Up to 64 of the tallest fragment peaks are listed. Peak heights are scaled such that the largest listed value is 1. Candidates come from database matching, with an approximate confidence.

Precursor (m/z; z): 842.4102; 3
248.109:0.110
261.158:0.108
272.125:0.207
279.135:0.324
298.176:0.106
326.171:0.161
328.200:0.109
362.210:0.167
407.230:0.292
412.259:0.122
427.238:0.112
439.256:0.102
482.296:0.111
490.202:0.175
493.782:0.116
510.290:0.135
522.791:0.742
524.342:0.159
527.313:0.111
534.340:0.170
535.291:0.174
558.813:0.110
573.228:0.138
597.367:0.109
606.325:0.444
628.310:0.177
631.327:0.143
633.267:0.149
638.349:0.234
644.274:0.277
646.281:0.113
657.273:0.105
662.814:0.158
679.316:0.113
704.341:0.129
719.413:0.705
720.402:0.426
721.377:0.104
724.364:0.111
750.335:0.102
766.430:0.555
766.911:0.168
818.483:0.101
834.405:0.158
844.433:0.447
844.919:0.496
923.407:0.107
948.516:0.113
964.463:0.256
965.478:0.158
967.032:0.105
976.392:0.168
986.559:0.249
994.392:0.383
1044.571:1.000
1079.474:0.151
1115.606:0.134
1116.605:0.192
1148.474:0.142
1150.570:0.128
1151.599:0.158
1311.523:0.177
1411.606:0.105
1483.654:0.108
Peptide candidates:
1. GDVMSTAC(pam)GTPGYVAPEVLAQKPY (0.99)
Intensity explained: 48%
Backbone bonds with an ion: 13 of 23
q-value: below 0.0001
Source protein: Calcium/calmodulin-dependent protein kinase type 1D (CAMK1D, Q8IU85)
Location: 175-198
Residues the ladder does not order: G1-V3, M4-S5, T6-T10, P11-G12, P16-E17, P23-Y24
Explained peaks: 279.135: y2; 407.230: y3; 535.291: y4; 606.325: y5; 719.413: y6; 818.483: y7; 1044.571: y9; 522.791: y9++; 1115.606: y10; 272.125: b3; 490.202: b5; 994.392: b10; 1148.474: b12; 1311.523: b13; 573.228: b6-H2O; 644.274: b7-H2O; 976.392: b10-H2O; 326.171: PEV internal; 328.200: AQK internal; 412.259: VLAQ internal; 439.256: PEVL internal; 510.290: PEVLA internal; 638.349: PEVLAQ internal

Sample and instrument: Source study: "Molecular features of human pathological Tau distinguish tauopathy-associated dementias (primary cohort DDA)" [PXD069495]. The sample material stems from Homo sapiens. The sample: material: cerebral cortex; clinical group: chronic traumatic encephalopathy; extract: sarkosyl-insoluble fraction. Digest: trypsin. The peptides were measured on timsTOF Pro.